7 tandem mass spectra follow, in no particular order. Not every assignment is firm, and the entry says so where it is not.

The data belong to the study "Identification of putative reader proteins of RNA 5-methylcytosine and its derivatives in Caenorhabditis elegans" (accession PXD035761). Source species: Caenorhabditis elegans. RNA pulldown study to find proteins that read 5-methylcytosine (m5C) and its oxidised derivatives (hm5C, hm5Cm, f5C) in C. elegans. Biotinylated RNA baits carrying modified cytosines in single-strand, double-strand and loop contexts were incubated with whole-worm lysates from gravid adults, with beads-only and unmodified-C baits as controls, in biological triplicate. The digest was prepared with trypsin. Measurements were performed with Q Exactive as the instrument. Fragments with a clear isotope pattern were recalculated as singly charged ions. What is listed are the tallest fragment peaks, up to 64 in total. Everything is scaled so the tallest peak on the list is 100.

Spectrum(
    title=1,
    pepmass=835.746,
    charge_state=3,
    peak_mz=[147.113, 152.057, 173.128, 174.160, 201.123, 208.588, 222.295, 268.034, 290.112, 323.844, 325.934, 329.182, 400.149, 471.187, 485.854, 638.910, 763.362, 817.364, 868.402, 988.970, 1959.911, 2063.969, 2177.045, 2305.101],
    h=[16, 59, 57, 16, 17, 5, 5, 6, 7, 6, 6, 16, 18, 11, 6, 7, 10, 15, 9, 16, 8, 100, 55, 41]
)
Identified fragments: {"2063.969": "y18", "173.128": "a2", "2177.045": "y19", "2305.101": "y20", "201.123": "b2", "329.182": "b3", "988.970": "y17++", "1959.911": "y17-NH3"}
Candidate: TVQLSLETAEERADSAEQC[Carbamidomethyl]LVR
Est. probability: 0.60
Precursor neutral mass: 2504.216 Da

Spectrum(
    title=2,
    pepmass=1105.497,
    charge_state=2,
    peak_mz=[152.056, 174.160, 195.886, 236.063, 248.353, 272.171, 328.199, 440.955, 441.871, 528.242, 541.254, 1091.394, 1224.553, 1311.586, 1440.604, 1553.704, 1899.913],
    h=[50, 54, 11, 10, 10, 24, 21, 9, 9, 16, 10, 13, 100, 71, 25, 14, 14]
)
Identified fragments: {"1224.553": "y10", "1311.586": "y11", "272.171": "y2", "528.242": "b7", "1553.704": "y13"}
Candidate: AGGGIGDELESPYGDDLEYPR
Est. probability: 0.90
Formula: C95H140N24O37
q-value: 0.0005
Precursor neutral mass: 2208.979 Da

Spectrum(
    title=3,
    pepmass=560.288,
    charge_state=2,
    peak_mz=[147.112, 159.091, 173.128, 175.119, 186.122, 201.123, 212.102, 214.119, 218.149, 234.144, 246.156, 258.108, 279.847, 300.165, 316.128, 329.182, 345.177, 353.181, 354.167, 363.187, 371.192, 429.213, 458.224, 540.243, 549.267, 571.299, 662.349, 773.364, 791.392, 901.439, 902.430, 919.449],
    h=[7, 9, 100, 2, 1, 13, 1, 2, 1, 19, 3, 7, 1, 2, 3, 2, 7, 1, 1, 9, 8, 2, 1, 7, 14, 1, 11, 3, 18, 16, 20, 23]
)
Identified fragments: {"173.128": "a2", "919.449": "y7", "902.430": "y7-NH3", "234.144": "y2", "791.392": "y6", "901.439": "y7-H2O", "549.267": "y4", "201.123": "b2", "662.349": "y5", "363.187": "y3", "159.091": "immonium W", "371.192": "int(IQE)", "147.112": "y1", "345.177": "y3-H2O", "258.108": "int(QE)", "316.128": "int(WE)", "429.213": "int(ELW)", "329.182": "b3", "353.181": "int(IQE-H2O)", "458.224": "b4"}
Candidate: SIQELWESK
Est. probability: 0.99
Formula: C50H78N12O17
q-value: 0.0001
Protein match: Leucine--tRNA ligase (lars-1, Q09996)
Precursor neutral mass: 1118.561 Da

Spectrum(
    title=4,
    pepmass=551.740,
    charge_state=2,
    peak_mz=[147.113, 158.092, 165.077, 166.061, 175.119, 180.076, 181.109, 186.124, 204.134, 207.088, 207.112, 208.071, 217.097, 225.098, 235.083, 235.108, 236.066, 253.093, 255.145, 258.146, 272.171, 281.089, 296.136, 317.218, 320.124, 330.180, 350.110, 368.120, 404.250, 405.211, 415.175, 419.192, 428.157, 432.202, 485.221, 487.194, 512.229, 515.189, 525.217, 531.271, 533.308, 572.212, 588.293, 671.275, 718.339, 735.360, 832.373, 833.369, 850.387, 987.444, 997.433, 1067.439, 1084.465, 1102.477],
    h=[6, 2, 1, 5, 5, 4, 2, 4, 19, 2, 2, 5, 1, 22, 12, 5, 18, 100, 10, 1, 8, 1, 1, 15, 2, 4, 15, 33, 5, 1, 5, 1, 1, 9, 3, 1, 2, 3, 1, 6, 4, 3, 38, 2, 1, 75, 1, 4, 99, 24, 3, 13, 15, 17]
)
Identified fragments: {"253.093": "b2", "850.387": "y7", "735.360": "y6", "588.293": "y5", "368.120": "b3", "987.444": "y8", "225.098": "a2", "1102.477": "parent", "350.110": "b3-H2O", "235.083": "b2-H2O", "255.145": "y2-NH3", "432.202": "y3", "272.171": "y2", "531.271": "y4", "415.175": "y3-NH3", "175.119": "y1", "572.212": "b5", "485.221": "y8-H2O++", "515.189": "b4", "320.124": "int(DFG)", "671.275": "b6", "158.092": "y1-NH3", "487.194": "a4", "832.373": "y7-H2O", "718.339": "y6-NH3", "419.192": "int(DFGV)"}
Candidate: DHDFGVC[Carbamidomethyl]PR
Est. probability: 0.99
Formula: C46H67N15O15S
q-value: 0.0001
Protein match: Casein kinase II subunit beta (kin-10, P28548)
Precursor neutral mass: 1101.465 Da

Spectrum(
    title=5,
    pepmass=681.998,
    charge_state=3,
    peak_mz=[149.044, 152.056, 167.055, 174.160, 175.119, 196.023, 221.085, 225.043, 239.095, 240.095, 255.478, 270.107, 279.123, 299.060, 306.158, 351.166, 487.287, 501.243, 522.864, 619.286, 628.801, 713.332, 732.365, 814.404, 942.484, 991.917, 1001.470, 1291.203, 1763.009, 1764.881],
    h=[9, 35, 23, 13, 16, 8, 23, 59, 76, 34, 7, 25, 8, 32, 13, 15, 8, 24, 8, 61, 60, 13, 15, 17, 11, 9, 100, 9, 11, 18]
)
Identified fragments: {"1001.470": "y9", "619.286": "y5", "270.107": "int(PGD)", "501.243": "y9++", "814.404": "b7", "175.119": "y1", "732.365": "y6", "351.166": "b6++", "306.158": "y2", "942.484": "b8"}
Candidate: KWDSSPLQTPGDLPSEMR
Est. probability: 0.90
Formula: C88H138N24O30S
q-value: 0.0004
Protein match: Tight junction protein ZO-1 (zoo-1, Q8I103)
Precursor neutral mass: 2042.972 Da

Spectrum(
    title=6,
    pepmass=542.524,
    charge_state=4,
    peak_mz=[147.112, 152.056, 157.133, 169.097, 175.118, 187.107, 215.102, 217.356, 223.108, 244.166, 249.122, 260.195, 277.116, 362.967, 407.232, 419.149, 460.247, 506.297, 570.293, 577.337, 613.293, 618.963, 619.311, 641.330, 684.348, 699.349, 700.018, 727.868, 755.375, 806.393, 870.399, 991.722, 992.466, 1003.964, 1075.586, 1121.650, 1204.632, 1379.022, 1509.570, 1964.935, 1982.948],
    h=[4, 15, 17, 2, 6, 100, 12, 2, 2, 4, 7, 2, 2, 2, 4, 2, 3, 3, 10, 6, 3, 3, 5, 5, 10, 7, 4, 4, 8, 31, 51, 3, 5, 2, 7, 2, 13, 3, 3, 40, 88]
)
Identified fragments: {"1982.948": "y16", "1964.935": "y16-H2O", "157.133": "a2", "1204.632": "y10", "684.348": "y11++", "699.349": "y17+++", "1075.586": "y9", "175.118": "y1", "727.868": "y12++", "618.963": "y15+++"}
Candidate: ALQREDSYEEQIRTVSSR
Est. probability: 0.90
Formula: C89H147N29O34
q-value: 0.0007
Protein match: Tropomyosin isoforms c/e (lev-11, Q27249)
Precursor neutral mass: 2166.067 Da

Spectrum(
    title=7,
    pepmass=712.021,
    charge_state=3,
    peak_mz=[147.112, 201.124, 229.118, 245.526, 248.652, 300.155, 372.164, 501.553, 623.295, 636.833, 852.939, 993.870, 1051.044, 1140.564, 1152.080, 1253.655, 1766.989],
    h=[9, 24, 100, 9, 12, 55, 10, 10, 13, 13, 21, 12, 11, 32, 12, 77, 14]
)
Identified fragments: {"229.118": "b2", "1253.655": "y11", "300.155": "b3", "1140.564": "y10", "201.124": "a2", "147.112": "y1"}
Candidate: IDAMSYTVIAEVQHQTAEK
Est. probability: 0.90
Formula: C92H148N24O32S
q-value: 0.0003
Protein match: Sorting nexin lst-4 (lst-4, Q8I4E2)
Precursor neutral mass: 2133.041 Da